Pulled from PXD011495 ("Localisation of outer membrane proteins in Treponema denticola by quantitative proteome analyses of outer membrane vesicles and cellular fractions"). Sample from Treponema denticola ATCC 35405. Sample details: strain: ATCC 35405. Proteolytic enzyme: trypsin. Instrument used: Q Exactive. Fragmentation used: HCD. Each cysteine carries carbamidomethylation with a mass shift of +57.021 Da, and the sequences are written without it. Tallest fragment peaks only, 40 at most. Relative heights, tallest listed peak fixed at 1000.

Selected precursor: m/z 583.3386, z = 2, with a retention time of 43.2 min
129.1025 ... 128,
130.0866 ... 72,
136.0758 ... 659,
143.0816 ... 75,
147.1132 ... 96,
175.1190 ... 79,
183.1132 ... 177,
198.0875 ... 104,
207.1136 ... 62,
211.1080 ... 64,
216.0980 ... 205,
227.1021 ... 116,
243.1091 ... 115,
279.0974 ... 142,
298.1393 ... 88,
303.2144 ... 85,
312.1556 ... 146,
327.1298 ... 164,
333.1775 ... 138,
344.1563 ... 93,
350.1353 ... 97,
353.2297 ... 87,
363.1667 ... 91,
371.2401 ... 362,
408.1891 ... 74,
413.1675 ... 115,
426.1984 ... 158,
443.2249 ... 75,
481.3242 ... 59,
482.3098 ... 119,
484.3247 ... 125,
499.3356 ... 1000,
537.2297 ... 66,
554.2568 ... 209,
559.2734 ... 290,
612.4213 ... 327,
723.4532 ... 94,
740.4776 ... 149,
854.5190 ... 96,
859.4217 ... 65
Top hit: (-17.03)-QVTNQLPVRK (very strong, 99%)
Formula: C51H88N16O15
Monoisotopic mass: 1164.6615 Da
Cleavages seen: 7 of 9
Protein's organism: Treponema denticola
Measured neutral mass: 1164.663 Da
Labelled peaks:
129.1025 ... 128 = y1-H2O+,
130.0866 ... 72 = y1-NH3+,
136.0758 ... 659 = ?,
143.0816 ... 75 = ?,
147.1132 ... 96 = y1+,
175.1190 ... 79 = ?,
183.1132 ... 177 = a2+,
198.0875 ... 104 = internal TN-H2O,
207.1136 ... 62 = ?,
211.1080 ... 64 = b2+,
216.0980 ... 205 = internal TN,
227.1021 ... 116 = ?,
243.1091 ... 115 = internal NQ,
279.0974 ... 142 = ?,
298.1393 ... 88 = ?,
303.2144 ... 85 = y2+,
312.1556 ... 146 = b3+,
327.1298 ... 164 = ?,
333.1775 ... 138 = ?,
344.1563 ... 93 = internal TNQ,
350.1353 ... 97 = ?,
353.2297 ... 87 = internal PVR,
363.1667 ... 91 = ?,
371.2401 ... 362 = ?,
408.1891 ... 74 = b4-H2O+,
413.1675 ... 115 = ?,
426.1984 ... 158 = b4+,
443.2249 ... 75 = internal VTNQ,
481.3242 ... 59 = y4-H2O+,
482.3098 ... 119 = y4-NH3+,
484.3247 ... 125 = ?,
499.3356 ... 1000 = y4+,
537.2297 ... 66 = b5-NH3+,
554.2568 ... 209 = b5+,
559.2734 ... 290 = ?,
612.4213 ... 327 = y5+,
723.4532 ... 94 = y6-NH3+,
740.4776 ... 149 = y6+,
854.5190 ... 96 = y7+,
859.4217 ... 65 = ?